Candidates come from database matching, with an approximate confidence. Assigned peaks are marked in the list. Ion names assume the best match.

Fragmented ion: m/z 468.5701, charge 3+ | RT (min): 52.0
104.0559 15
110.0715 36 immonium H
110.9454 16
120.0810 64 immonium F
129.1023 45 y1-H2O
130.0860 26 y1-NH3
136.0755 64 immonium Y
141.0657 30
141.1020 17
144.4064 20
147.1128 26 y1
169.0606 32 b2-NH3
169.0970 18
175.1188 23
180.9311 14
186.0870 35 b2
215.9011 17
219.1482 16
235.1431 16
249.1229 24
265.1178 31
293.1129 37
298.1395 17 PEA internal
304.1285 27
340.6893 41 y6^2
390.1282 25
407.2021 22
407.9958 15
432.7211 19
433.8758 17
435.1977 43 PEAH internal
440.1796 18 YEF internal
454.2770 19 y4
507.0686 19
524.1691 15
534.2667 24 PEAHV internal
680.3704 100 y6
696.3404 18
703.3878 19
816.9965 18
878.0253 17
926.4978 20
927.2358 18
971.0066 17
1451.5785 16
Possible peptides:
- ANYEFVPEAHVK	0.90
Modified residues: none
Theoretical neutral mass: 1402.6881 Da
Matched intensity: 50%
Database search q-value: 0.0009

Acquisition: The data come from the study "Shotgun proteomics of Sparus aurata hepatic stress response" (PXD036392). The sample is from Sparus aurata. Sample details: material: liver; trial: overcrowding; time: 54 days. The protease here was trypsin. The mass spectrometer was Q Exactive.